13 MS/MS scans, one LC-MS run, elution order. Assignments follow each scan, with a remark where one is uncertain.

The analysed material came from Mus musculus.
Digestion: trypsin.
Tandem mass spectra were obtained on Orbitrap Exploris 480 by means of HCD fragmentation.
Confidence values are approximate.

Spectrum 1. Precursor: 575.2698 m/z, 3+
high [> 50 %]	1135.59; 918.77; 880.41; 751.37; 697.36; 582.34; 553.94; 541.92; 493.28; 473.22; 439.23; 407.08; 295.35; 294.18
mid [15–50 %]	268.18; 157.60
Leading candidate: KRPAEDM(+15.99)EEEQAFK
Confidence: 90%
Labelled peaks: b2-NH3+ (268.18), y2+ (294.18), y4+ (493.28), precursor-CH4SO+++ (553.94), b5+ (582.34), b6+ (697.36), y6+ (751.37), y7+ (880.41)

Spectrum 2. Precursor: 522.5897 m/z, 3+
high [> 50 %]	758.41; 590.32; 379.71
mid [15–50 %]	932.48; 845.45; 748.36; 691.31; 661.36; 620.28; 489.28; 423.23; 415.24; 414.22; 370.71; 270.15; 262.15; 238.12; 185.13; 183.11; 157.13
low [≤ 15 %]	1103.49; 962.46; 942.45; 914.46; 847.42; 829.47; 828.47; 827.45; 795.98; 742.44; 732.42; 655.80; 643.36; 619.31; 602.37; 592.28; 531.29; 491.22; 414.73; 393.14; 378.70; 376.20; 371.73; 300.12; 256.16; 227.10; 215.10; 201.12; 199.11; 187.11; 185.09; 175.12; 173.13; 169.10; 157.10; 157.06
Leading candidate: ALAAGGYDVEKN(+0.98)NSR
Confidence: 85%
Runners-up: ALAAGGYDVEKNN(+0.98)SR [10%]
Too few site-determining ions to place the modification firmly.
Labelled peaks (best match): a2+ (157.13), y1+ (175.12), b2+ (185.13), b3+ (256.16), y2+ (262.15), y3+ (376.20), int GGYD (393.14), y4+ (491.22), y5+ (619.31), y11++ (620.28), y12++ (655.80), y13++ (691.31), y6+ (748.36), y7+ (847.42), y8+ (962.46)

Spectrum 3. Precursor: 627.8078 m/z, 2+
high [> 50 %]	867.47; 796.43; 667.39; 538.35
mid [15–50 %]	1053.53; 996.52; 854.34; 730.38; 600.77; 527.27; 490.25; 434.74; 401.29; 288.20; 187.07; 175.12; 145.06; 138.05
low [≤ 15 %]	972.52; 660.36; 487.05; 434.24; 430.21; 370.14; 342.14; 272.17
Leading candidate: GGSGEAEEHLIR
Confidence: 99%
Labelled peaks: int GS (145.06), y1+ (175.12), int GE (187.07), y2+ (288.20), b5-H2O+ (370.14), y3+ (401.29), y7++ (434.24), y8-NH3++ (490.25), y9++ (527.27), y4+ (538.35), y5+ (667.39), y6+ (796.43), b9+ (854.34), y7+ (867.47), y8+ (996.52), y9+ (1053.53)

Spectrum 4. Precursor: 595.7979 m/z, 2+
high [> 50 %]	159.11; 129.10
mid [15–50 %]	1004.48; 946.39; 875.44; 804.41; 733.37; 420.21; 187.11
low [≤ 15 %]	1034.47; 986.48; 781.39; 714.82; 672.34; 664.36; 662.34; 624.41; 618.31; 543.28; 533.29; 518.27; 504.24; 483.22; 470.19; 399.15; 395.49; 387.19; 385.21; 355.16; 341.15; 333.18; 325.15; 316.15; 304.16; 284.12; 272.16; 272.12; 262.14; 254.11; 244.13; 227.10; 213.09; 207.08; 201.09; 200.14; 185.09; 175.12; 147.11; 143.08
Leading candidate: SVEAAAELSAKD
Confidence: 99%
Labelled peaks: int AA (143.08), a2+ (159.11), b2+ (187.11), int AK (200.14), int EA (201.09), y2-H2O+ (244.13), int EAA-H2O (254.11), y2+ (262.14), int EAA (272.12), int LSA (272.16), b3+ (316.15), y3+ (333.18), int AAEL (385.21), b4+ (387.19), y4+ (420.21), y5+ (533.29), y11-H2O++ (543.28), y6+ (662.34), y7+ (733.37), y8+ (804.41), y9+ (875.44), y10-H2O+ (986.48), y10+ (1004.48)

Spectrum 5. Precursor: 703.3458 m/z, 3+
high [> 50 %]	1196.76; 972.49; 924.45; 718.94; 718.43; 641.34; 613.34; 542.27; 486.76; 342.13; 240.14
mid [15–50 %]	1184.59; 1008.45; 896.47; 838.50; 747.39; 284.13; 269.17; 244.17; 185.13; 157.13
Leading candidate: RQEQVPGEPDPQGVSEVEK
Confidence: 90%
Labelled peaks: int PGE (284.13), int EPD (342.13), y9++ (486.76), b4+ (542.27), a5+ (613.34), b5+ (641.34), y7+ (747.39), a8+ (896.47), b8+ (924.45), y9+ (972.49), y11+ (1184.59)

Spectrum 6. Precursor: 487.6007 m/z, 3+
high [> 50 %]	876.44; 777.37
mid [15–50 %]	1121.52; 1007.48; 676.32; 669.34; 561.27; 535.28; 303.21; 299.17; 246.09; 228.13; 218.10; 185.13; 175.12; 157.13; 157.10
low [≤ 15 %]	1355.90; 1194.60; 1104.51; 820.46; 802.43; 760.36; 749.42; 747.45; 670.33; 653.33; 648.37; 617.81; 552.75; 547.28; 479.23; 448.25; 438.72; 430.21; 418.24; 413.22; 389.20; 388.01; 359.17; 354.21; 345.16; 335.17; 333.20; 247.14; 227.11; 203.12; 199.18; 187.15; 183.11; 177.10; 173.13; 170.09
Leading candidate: LNGQQVATLSATTR at M+1
Confidence: 90%
Labelled peaks: y1+ (175.12), b2+ (228.13), b4+ (413.22), y4+ (448.25), y5+ (535.28), y6+ (648.37), y7+ (749.42), y8-H2O+ (802.43), y8+ (820.46)

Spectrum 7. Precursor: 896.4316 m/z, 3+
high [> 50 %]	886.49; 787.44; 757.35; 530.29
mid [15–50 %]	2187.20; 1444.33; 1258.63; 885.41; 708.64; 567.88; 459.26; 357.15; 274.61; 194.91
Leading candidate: QREDEVQAGDTTVEDQVGTVASGPAK
Confidence: 90%
Labelled peaks: y5+ (459.26), y6+ (530.29), b6+ (757.35), y9+ (787.44), b7+ (885.41), y10+ (886.49), y13+ (1258.63)

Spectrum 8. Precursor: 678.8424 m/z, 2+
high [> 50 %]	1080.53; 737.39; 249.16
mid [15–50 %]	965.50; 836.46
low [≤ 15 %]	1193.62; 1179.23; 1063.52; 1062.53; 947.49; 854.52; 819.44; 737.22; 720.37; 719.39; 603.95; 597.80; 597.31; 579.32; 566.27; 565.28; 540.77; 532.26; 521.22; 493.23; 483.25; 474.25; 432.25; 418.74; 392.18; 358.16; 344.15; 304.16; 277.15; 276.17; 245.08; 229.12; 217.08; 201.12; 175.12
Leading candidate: YIDEVGTFKER
Confidence: 99%
Labelled peaks: y1+ (175.12), int ID-CO (201.12), int DE-CO (217.08), int ID (229.12), int DE (245.08), a2+ (249.16), int FK (276.17), b2+ (277.15), y2+ (304.16), int DEV (344.15), int IDE (358.16), b3+ (392.18), y7++ (418.74), y3+ (432.25), y8-H2O++ (474.25), y8++ (483.25), a4+ (493.23), b4+ (521.22), y9-NH3++ (532.26), y9++ (540.77), y4+ (579.32), y10++ (597.31), y6-H2O+ (719.39), y6-NH3+ (720.37), y6+ (737.39), y7-NH3+ (819.44), y7+ (836.46), y8-H2O+ (947.49), y8+ (965.50), y9-H2O+ (1062.53), y9+ (1080.53), y10+ (1193.62)

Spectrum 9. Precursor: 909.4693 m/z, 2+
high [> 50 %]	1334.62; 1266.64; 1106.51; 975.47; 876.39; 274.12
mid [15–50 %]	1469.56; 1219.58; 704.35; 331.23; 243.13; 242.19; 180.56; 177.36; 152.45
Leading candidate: IEIKDLMVGDEASELR
Confidence: 90%
Labelled peaks: int IK (242.19), b2+ (243.13), y6+ (704.35), y8+ (876.39), y9+ (975.47), y10+ (1106.51), y11+ (1219.58), y12+ (1334.62)

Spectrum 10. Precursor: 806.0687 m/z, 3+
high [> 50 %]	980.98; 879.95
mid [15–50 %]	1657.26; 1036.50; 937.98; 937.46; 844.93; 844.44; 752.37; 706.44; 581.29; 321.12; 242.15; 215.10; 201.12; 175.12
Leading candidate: VDLQSDAALQVDISDALSERDR
Confidence: 90%
Labelled peaks: y1+ (175.12), int IS (201.12), b2+ (215.10), int LQ (242.15), y10++ (581.29), y13++ (752.37), y15++ (844.44), y16++ (879.95), y17++ (937.46), y18++ (980.98), y19-NH3++ (1036.50)

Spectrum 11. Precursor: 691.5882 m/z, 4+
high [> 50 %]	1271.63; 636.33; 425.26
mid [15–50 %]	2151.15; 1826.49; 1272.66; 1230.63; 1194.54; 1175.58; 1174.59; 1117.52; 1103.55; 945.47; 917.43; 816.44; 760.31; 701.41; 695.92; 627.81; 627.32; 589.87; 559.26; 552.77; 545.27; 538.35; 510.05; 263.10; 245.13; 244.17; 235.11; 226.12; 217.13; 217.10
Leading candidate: FDPFADASKGDDLLPAGTEDYIHIR
Confidence: 90%
Labelled peaks: int PF-CO (217.13), int PAG (226.12), a2+ (235.11), int PF (245.13), b2+ (263.10), y3+ (425.26), y4+ (538.35), y11-H2O++ (627.32), y11-NH3++ (627.81), y11++ (636.33), y5+ (701.41), y6+ (816.44), y7+ (945.47), y9+ (1103.55), y10+ (1174.59), y11+ (1271.63)

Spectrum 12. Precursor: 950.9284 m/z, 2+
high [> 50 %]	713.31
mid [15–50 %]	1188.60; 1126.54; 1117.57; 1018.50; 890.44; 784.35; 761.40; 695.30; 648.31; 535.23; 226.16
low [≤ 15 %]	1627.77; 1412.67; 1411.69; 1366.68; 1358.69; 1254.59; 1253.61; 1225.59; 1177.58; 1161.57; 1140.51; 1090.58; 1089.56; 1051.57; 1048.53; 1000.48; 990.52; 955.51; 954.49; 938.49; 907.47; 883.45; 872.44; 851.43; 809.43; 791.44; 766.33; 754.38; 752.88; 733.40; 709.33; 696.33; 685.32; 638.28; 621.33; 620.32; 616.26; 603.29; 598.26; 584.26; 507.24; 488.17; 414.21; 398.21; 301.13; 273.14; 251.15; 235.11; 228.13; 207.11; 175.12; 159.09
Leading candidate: WSSEWVSDDISFTWR
Confidence: 70%
Runners-up: another sequence or form [30%]
Labelled peaks: immonium W (159.09), y1+ (175.12), y5+ (696.33), y6+ (809.43), y9+ (1126.54), y10+ (1225.59), y11+ (1411.69), y13+ (1627.77)

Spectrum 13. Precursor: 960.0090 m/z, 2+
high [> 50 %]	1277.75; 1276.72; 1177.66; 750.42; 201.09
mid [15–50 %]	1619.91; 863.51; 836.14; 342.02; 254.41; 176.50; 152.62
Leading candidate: AEVEDVVNSILFLLSDR
Confidence: 90%
Labelled peaks: b2+ (201.09), y6+ (750.42), y7+ (863.51), y10+ (1177.66), y11+ (1276.72)